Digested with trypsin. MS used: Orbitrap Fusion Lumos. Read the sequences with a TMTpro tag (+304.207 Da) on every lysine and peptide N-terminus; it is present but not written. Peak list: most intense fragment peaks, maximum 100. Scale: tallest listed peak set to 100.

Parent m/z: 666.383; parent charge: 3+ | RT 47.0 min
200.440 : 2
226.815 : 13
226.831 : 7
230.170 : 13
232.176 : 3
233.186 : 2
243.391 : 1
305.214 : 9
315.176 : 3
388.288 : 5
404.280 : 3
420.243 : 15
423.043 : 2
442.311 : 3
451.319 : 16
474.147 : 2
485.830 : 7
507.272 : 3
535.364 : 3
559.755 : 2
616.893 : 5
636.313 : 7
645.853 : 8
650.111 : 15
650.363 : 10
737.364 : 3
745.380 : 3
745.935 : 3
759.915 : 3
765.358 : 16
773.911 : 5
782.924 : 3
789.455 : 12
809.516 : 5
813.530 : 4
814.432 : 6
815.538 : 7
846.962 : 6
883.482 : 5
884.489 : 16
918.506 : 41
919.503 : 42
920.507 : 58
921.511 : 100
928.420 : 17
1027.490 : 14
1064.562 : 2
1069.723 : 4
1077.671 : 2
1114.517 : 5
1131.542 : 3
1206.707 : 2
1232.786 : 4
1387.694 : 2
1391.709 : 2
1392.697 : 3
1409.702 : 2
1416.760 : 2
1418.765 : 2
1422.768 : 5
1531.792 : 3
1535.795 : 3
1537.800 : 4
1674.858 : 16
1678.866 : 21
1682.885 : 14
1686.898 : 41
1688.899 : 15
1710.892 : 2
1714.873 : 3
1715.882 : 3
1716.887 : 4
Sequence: DSQ[+0.9840]EYVSKK
Assignment confidence: 99%
Other possibilities: none close
Modified residues: deamidation on Q3; Calculated mass: 1996.1299 Da; Share of listed intensity explained: 21%; Bond coverage: 8 of 8; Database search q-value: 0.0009; Neutral mass: 1996.127 Da
Peaks accounted for: 305.214 [intact tag], 420.243 [b1], 442.311 [y2^2], 451.319 [y1], 485.830 [y3^2], 507.272 [b2], 535.364 [y4^2], 616.893 [y5^2], 636.313 [b3], 737.364 [a4], 745.935 [y7^2], 765.358 [b4], 773.911 [b8^2], 789.455 [y8^2], 928.420 [b5], 1027.490 [b6], 1069.723 [y4], 1114.517 [b7], 1232.786 [y5]